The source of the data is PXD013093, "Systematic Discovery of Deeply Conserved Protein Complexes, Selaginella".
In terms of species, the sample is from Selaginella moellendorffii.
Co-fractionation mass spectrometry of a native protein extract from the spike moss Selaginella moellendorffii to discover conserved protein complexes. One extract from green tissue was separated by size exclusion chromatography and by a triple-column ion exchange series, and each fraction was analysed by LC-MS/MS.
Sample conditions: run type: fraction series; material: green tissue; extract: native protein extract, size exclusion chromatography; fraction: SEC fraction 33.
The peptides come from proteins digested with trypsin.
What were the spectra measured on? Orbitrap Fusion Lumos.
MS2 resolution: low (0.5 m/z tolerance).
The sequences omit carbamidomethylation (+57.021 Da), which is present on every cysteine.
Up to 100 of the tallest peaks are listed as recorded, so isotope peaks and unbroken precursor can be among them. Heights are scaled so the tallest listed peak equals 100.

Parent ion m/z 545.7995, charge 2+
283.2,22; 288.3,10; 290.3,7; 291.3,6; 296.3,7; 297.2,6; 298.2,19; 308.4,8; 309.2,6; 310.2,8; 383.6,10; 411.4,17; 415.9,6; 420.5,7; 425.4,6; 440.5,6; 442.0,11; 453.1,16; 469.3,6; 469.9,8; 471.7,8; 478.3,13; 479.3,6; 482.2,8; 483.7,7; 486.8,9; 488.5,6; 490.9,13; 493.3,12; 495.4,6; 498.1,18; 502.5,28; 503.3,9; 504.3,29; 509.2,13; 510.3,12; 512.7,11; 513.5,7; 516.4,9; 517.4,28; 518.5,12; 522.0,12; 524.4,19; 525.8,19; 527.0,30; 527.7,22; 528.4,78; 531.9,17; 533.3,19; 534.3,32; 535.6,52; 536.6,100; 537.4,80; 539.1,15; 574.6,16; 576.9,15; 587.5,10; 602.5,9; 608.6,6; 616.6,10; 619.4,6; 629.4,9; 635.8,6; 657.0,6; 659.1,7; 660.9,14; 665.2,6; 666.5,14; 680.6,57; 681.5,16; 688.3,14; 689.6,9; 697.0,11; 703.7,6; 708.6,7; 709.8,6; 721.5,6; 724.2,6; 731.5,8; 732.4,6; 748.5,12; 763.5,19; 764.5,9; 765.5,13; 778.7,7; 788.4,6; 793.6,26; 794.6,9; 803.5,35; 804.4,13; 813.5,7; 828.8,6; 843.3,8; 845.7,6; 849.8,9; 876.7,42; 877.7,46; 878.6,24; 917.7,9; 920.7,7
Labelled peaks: 288.3 y2+ +LR, 517.4 y5+ +GGD, 680.6 y6+ +Y, 793.6 y7+ +I, 298.2 b3+ +SPL, 411.4 b4+ +I, 803.5 b8+, 536.6 prec-H2O++, 518.5 y5+ isotope, 681.5 y6+ isotope, 794.6 y7+ isotope, 804.4 b8+ isotope
Match: SPLIYGGDLR
Confidence: good, 90%
Elemental formula: C49H79N13O15
Precursor mass error: +2.4 ppm
Intensity explained: 22%
Bond coverage: 4 of 9
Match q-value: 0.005
Observed mass: 1089.584 Da
Residues whose order the peaks leave open: S1-L3, G6-D8, L9-R10